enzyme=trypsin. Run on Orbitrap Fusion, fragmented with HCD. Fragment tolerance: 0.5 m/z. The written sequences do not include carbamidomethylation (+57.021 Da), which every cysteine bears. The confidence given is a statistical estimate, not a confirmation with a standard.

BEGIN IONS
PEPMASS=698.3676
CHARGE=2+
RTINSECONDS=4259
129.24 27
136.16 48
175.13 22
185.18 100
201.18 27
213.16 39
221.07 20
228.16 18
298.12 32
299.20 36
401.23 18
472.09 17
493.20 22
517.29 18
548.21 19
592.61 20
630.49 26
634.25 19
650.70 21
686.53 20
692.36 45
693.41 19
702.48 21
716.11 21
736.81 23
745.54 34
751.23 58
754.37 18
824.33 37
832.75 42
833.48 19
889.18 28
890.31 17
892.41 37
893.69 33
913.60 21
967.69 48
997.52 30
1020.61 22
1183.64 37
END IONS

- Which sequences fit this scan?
  IVYGAFDIVENR
ID confidence: 99%
Alternative assignments: -

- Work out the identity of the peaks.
  m/z 136.16: imm. Y
m/z 175.13: y1
m/z 185.18: a2
m/z 213.16: b2
m/z 401.23: y3-NH3
m/z 517.29: y4
m/z 592.61: y10 2+
m/z 630.49: y5
m/z 745.54: y6
m/z 892.41: y7
m/z 1020.61: y9
m/z 1183.64: y10